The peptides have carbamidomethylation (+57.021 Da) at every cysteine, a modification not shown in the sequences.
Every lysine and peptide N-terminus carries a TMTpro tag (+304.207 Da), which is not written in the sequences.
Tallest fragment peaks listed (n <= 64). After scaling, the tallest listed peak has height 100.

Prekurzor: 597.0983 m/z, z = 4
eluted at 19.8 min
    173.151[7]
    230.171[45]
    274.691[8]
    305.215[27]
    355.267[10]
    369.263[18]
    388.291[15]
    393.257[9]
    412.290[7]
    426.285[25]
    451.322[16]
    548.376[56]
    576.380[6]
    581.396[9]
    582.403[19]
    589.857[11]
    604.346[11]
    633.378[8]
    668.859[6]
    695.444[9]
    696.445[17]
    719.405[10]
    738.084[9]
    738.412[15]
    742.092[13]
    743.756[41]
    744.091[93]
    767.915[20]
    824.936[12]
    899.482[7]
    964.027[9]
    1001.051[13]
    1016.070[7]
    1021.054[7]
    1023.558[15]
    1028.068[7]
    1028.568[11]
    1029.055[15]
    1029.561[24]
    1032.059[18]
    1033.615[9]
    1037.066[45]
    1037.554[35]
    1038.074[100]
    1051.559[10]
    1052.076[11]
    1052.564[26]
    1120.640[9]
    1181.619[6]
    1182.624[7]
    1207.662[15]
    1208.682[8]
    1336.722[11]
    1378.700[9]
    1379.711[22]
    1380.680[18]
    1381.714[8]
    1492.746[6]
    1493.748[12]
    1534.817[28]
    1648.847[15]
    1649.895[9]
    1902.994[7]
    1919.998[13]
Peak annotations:
274.69	y(2)²⁺
305.22	whole tag
369.26	b(1)²⁺
426.29	b(2)²⁺
451.32	y(1)
548.38	y(2)
589.86	b(5)²⁺
604.35	y(9)²⁺
633.38	b(6)²⁺
668.86	y(10)²⁺
767.92	y(12)²⁺
824.94	y(13)²⁺
1033.62	y(7)
1120.64	y(8)
1336.72	y(10)
1534.82	y(12)
1648.85	y(13)
Leading candidate: KNPTESSGNTGRPK
Match probability: 0.99
Chemical formula: C83[13C]21H176N24[15N]6O32 | Theoretical neutral mass: 2384.3594 Da | Intensity explained: 26% | Bonds covered: 8 of 13 | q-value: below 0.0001 | Protein: Metabotropic glycine receptor (Gpr158, Q8C419) | Protein positions: 790-803 | Precursor neutral mass: 2384.364 Da

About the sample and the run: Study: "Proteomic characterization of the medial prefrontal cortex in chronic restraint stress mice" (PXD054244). The origin of the sample is Mus musculus. Conditions of this sample: material: medial prefrontal cortex. The proteins were cleaved with trypsin. Instrument | Orbitrap Fusion Lumos.